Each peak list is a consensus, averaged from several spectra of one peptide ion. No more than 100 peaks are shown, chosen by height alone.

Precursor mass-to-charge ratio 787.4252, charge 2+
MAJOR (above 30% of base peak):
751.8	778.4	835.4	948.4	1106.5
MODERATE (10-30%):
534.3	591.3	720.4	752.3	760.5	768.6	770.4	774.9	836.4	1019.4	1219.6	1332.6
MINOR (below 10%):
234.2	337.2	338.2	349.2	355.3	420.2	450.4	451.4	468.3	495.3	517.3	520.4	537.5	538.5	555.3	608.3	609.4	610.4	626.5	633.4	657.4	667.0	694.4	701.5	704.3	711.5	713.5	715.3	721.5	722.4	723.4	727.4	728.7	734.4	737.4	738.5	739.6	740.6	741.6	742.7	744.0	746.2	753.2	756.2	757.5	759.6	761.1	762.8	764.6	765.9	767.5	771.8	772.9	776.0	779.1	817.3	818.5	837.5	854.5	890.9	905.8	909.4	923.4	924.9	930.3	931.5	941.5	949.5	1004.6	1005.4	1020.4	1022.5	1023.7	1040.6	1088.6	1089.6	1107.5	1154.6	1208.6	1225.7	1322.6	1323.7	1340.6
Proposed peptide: QLLLSAIDSVNADSK (high, 99%)
Formula: C67H116N18O25 | Calculated monoisotopic mass: 1572.8359 Da | Source protein: 25S rRNA (cytosine-C(5))-methyltransferase nop2 (nop2, O94268) | Residues: 449-463 | Order taken from the database: Q1-L2, S14-K15
Ion assignments:
- y(2), 234.2
- b(3)-18, 337.2
- b(3)-17, 338.2
- y(3), 349.2
- b(3), 355.3
- y(4), 420.2
- b(4)-18, 450.4
- b(4)-17, 451.4
- b(4), 468.3
- y(5)-17, 517.3
- y(5), 534.3
- b(5)-18, 537.5
- b(5), 555.3
- b(6)-18, 608.3
- b(6), 626.5
- y(6), 633.4
- y(7), 720.4
- b(7), 739.6
- b(7) M+1, 740.6
- p-18(2+), 778.4
- y(8)-18, 817.3
- y(8), 835.4
- y(8) M+1, 836.4
- b(8), 854.5
- b(9), 941.5
- y(9), 948.4
- y(9) M+1, 949.5
- y(10), 1019.4
- y(10) M+1, 1020.4
- b(10), 1040.6
- y(11)-18, 1088.6
- y(11), 1106.5
- y(11) M+1, 1107.5
- b(11), 1154.6
- b(12)-17, 1208.6
- y(12), 1219.6
- b(12), 1225.7
- b(13)-18, 1322.6
- y(13), 1332.6
- b(13), 1340.6

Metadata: The sample analysed here came from Schizosaccharomyces pombe. The method of fragmentation was CID. The fragment scans are low resolution (about ±0.5 m/z).